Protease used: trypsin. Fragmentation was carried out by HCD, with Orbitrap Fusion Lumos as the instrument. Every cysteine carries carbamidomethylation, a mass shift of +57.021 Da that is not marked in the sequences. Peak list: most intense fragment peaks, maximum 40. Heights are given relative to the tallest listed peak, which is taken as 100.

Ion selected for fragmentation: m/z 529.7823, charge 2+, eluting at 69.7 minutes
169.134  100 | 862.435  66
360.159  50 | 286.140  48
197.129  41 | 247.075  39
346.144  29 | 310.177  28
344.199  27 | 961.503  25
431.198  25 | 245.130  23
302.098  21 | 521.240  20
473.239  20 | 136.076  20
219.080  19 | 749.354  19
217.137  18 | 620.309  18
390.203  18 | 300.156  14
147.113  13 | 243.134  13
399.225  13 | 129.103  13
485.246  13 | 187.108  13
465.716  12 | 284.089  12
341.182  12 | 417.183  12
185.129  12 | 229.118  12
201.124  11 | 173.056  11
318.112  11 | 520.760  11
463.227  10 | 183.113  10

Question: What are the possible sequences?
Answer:
1. PVLEFYYK	high, 99%

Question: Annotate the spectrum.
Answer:
169.134  a2
862.435  y6
197.129  b2
310.177  y2
961.503  y7
473.239  y3
136.076  immonium Y
749.354  y5
620.309  y4
390.203  internal LEF
147.113  y1
129.103  y1-H2O

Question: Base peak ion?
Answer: The signal at m/z 169.134 is annotated a2: the first 2 residues (PV), charge 1+, minus CO.